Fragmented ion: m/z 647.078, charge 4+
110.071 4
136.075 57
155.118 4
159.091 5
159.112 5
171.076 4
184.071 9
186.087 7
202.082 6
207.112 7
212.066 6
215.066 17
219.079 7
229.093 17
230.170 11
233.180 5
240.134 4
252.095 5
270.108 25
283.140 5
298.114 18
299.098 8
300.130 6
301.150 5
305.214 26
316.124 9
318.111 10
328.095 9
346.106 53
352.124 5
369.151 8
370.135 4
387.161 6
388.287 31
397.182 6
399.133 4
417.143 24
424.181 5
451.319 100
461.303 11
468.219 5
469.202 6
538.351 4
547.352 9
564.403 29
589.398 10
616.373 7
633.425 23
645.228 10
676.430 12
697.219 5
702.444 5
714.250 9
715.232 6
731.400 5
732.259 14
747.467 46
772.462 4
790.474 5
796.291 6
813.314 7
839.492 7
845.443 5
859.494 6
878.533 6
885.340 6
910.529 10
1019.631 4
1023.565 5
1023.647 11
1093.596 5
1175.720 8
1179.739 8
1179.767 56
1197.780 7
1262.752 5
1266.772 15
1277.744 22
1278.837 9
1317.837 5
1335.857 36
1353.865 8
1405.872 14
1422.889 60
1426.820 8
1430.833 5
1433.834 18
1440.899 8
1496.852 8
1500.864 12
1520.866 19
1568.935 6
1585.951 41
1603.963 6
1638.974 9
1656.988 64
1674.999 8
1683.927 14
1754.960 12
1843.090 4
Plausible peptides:
1) [Acetyl]-GDMANNSVAYSGVK[TMTpro]NS[Phospho]LK[TMTpro] 99%
Chemical formula: C95[13C]14H180N25[15N]4O38PS
Calculated monoisotopic mass: 2584.2853 Da
Source protein: Plasma membrane calcium-transporting ATPase 1 (Atp2b1, P11505)
Location: 2-19
Annotated peaks:
ion	m/z
imm(Y)	136.075
NS-H2O internal	184.071
AN internal	186.087
NS internal	202.082
b2	215.066
NN internal	229.093
NSV-H2O internal	283.140
NNS-H2O internal	298.114
ANN internal	300.130
NSV internal	301.150
cleaved tag	305.214
NNS internal	316.124
a3	318.111
b3-H2O	328.095
b3	346.106
ANNS internal	387.161
b4-H2O	399.133
b4	417.143
y1	451.319
K[TMTpro]N internal	547.352
y2	564.403
GVK[TMTpro] internal	589.398
y3-H3PO4	633.425
b6	645.228
SGVK[TMTpro] internal	676.430
b7-H2O	714.250
b7-NH3	715.232
y3	731.400
b7	732.259
y4-H3PO4	747.467
b8-H2O	813.314
y4	845.443
y11-H3PO4^2	878.533
b9-NH3	885.340
y5-H3PO4	1179.767
y5	1277.744
y6-H3PO4	1278.837
y7-H3PO4	1335.857
y8-H3PO4	1422.889
y7	1433.834
y8	1520.866
y9-H3PO4	1585.951
y10-H3PO4	1656.988
y9	1683.927
y10	1754.960
y12-H3PO4	1843.090

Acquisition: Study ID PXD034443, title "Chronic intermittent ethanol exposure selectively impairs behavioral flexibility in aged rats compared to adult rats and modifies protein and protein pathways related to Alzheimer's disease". Organism: Rattus norvegicus. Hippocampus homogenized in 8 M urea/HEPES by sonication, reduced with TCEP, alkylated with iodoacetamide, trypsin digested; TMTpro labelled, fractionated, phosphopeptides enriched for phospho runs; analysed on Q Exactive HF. Conditions of this sample: material: hippocampus; time: aged (70 weeks old at start); extract: phosphopeptide enrichment; tmt mix: ethanol gavage and water gavage rats; fraction: 11. Proteolytic enzyme: trypsin. The experiment used Q Exactive HF as its mass spectrometer.